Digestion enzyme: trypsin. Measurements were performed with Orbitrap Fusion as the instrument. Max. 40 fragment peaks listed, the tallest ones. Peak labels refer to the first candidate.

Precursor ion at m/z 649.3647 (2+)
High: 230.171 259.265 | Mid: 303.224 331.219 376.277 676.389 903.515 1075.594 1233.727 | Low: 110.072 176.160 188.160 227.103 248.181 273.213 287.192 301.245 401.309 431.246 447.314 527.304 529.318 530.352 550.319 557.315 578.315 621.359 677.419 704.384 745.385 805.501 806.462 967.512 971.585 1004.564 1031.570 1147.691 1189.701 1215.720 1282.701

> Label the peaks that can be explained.
y1 +K(tmt) 376.277
y2 +A 447.314
y6 967.512
b1 +(tmt)-T 331.219
b3 +PE 557.315
b4 +F 704.384
y3-CH4SO 530.352
y4-CH4SO 677.419
y5-CH4SO 806.462
y6-CH4SO 903.515
a1 303.224
a3 529.318
a4 676.389
cleaved tag 230.171

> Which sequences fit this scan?
(tmt)-TPEFM(ox)AK(tmt), almost certain

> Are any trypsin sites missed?
No, none.